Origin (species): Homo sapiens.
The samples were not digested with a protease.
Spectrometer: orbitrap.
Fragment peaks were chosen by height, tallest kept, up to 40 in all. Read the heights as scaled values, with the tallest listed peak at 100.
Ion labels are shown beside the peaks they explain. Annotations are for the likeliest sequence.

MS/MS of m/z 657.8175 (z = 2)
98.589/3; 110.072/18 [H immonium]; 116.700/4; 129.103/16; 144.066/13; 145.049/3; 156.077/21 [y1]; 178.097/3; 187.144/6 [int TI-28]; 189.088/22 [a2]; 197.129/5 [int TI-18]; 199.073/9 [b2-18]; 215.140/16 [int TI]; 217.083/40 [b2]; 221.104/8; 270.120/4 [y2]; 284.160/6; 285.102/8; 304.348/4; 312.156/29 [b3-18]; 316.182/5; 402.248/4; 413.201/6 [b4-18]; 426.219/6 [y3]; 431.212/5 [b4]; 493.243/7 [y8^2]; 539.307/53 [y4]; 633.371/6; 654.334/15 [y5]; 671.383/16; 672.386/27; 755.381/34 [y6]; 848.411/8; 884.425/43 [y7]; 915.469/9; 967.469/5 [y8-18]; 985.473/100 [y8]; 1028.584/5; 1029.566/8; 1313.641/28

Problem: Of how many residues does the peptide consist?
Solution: A total of 11 residues.

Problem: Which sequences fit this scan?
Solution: DTITETDLRNH
Confidence: almost certain
Other candidates: n/a

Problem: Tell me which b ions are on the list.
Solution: b2 and b4.

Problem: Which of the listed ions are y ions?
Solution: y1, y2, y3, y4, y5, y6, y7 and y8.

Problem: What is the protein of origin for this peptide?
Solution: Pre-mRNA-splicing factor RBM22 (RBM22, Q9NW64), residues 241 to 251.